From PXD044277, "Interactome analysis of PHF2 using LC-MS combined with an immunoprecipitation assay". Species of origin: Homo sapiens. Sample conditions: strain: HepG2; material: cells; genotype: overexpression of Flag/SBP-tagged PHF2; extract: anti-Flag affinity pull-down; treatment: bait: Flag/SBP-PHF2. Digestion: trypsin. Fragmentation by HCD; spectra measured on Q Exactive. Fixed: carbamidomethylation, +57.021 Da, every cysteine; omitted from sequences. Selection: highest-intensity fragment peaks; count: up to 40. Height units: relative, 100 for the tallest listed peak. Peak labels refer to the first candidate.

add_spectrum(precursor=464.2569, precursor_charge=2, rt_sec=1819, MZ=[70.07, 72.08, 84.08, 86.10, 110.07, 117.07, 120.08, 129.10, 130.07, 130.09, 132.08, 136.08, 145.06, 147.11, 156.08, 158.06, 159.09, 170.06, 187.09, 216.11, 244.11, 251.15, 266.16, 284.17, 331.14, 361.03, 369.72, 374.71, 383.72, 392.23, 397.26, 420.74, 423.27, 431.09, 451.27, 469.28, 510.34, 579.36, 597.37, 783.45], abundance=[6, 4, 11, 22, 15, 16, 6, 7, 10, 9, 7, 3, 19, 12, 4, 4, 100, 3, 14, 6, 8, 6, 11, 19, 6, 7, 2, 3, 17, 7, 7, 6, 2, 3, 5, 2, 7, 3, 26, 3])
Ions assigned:
  147.11 y1
  284.17 y2
  397.26 y3
  510.34 y4
  597.37 y5
  783.45 y6
  392.23 y6²⁺
  420.74 y7²⁺
  145.06 b2
  331.14 b3
  129.10 y1-H2O
  130.09 y1-NH3
  266.16 y2-H2O
  579.36 y5-H2O
  383.72 y6-NH3²⁺
  117.07 a2
  216.11 int(GW-CO)
  244.11 int(GW)
  251.15 int(LH)
  451.27 int(SLLH)
  84.08 immonium K-NH3
  86.10 immonium L/I
  110.07 immonium H
  159.09 immonium W
Suggested sequence: SGWSLLHK [near certain]
PTMs: none
Molecular formula: C43H66N12O11
Calculated mass: 926.4974 Da
Error: +2.0 ppm
Intensity explained: 81%
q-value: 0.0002
From protein: Rabankyrin-5 (ANKFY1, Q9P2R3)
Taxon: Homo sapiens
Residues whose order the peaks leave open: none